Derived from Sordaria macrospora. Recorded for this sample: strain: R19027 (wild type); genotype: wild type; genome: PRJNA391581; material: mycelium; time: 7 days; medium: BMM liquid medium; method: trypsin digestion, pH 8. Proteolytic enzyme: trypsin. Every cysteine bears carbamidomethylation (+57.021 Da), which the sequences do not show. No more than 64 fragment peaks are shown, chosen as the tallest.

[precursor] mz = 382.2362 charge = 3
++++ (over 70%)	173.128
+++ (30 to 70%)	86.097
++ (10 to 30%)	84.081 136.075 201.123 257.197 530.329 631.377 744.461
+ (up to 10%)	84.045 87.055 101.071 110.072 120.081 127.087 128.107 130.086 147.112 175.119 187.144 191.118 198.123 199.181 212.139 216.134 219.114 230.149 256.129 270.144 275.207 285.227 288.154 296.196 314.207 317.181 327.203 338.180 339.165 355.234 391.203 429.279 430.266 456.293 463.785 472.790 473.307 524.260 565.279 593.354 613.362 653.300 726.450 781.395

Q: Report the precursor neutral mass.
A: Take the m/z, subtract 1.00728, multiply what remains by 3, and you get 1143.687 Da.

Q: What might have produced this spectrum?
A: SLSLLTGPTKK (firm, 99%)

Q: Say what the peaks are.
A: imm(K-17) = 84.08, imm(L/I) = 86.10, y1-17 = 130.09, y1 = 147.11, a2 = 173.13, b2 = 201.12, internal-TK-18 = 212.14, internal-TK = 230.15, internal-TGP = 256.13, y2-18 = 257.20, b3-18 = 270.14, y2 = 275.21, b3 = 288.15, internal-LSL-18 = 296.20, internal-LSL = 314.21, internal-PTK = 327.20, y8(2+) = 429.28, y9-18(2+) = 463.79, y9(2+) = 472.79, y4 = 473.31, y5 = 530.33, y6-18 = 613.36, y6 = 631.38, y7-18 = 726.45, y7 = 744.46

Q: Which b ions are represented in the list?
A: b2 and b3.

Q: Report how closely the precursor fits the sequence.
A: A theoretical m/z of 382.2361 puts the error at +0.4 ppm.

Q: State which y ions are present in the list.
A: y1, y2, y4, y5, y6, y7, y8 and y9.

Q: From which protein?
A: DCG1 protein (SMACR_06924, A0A8S8ZVU8), residues 123 to 133.